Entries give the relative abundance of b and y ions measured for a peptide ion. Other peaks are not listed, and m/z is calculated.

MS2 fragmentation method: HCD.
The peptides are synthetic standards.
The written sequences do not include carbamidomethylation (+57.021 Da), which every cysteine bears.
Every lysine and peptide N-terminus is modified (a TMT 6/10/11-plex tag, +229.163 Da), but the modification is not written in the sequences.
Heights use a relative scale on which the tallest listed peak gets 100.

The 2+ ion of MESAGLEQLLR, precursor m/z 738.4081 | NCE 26
175.119 = 100 y(1)
361.211 = 73 b(1)
490.253 = 70 b(2)
529.346 = 84 y(4)
577.285 = 21 b(3)
648.322 = 28 b(4)
705.344 = 20 b(5)
818.428 = 46 b(6)
828.494 = 25 y(7)
899.531 = 18 y(8)
947.471 = 100 b(7)
986.563 = 75 y(9)
1075.529 = 62 b(8)
1115.605 = 58 y(10)
1188.613 = 46 b(9)
1301.697 = 63 b(10)

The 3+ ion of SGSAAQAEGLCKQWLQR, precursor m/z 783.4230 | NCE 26
175.119 = 100 y(1)
303.178 = 26 y(2)
317.202 = 32 b(1)
374.224 = 16 b(2)
416.262 = 26 y(3)
461.256 = 32 b(3)
532.293 = 81 b(4)
544.332 = 10 y(6)^2
602.341 = 39 y(4)
603.330 = 84 b(5)
624.348 = 16 y(7)^2
680.890 = 10 y(8)^2
709.400 = 77 y(9)^2
730.399 = 29 y(5)
731.389 = 84 b(6)
773.922 = 13 y(10)^2
802.426 = 45 b(7)
809.440 = 23 y(11)^2
809.935 = 45 b(12)^2
873.470 = 19 y(12)^2
873.964 = 68 b(13)^2
908.988 = 19 y(13)^2
931.468 = 58 b(8)
944.507 = 19 y(14)^2
967.004 = 26 b(14)^2
988.023 = 13 y(15)^2
988.490 = 42 b(9)
1016.533 = 35 y(16)^2
1023.546 = 26 b(15)^2
1087.575 = 65 b(16)^2
1101.574 = 19 b(10)
1247.688 = 19 y(7)
1360.772 = 3 y(8)
1417.794 = 23 y(9)
1546.836 = 13 y(10)
1617.873 = 13 y(11)
1618.862 = 10 b(12)
1745.932 = 3 y(12)
1746.921 = 6 b(13)

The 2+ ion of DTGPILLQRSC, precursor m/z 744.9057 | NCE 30
179.048 = 15 y(1)
266.081 = 25 y(2)
345.197 = 100 b(1)
422.182 = 11 y(3)
445.250 = 1 y(7)^2
446.245 = 32 b(2)
503.266 = 29 b(3)
550.240 = 12 y(4)
600.319 = 5 b(4)
612.369 = 60 b(9)^2
655.885 = 37 b(10)^2
663.324 = 13 y(5)
713.403 = 41 b(5)
776.408 = 10 y(6)
826.487 = 33 b(6)
889.492 = 1 y(7)
939.571 = 14 b(7)
986.545 = 9 y(8)
1043.567 = 14 y(9)
1067.630 = 6 b(8)
1144.614 = 28 y(10)

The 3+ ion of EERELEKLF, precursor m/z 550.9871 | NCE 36
166.086 = 22 y(1)
279.170 = 12 y(2)
322.682 = 40 b(3)^2
359.213 = 49 b(1)
387.203 = 25 b(4)^2
443.745 = 11 b(5)^2
488.255 = 36 b(2)
508.267 = 48 b(6)^2
582.353 = 42 y(7)^2
636.428 = 74 y(3)
646.874 = 100 y(8)^2
686.895 = 6 b(7)^2
765.471 = 62 y(4)
878.555 = 41 y(5)
1007.597 = 25 y(6)
1015.526 = 32 b(6)

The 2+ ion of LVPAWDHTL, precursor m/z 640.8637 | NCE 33
233.150 = 9 y(2)
343.254 = 31 b(1)
370.208 = 20 y(3)
442.323 = 68 b(2)
485.235 = 7 y(4)
524.792 = 65 b(7)^2
539.375 = 2 b(3)
575.316 = 67 b(8)^2
610.413 = 29 b(4)
671.315 = 2 y(5)
796.492 = 13 b(5)
839.405 = 7 y(7)
911.519 = 100 b(6)
938.473 = 2 y(8)
1048.578 = 2 b(7)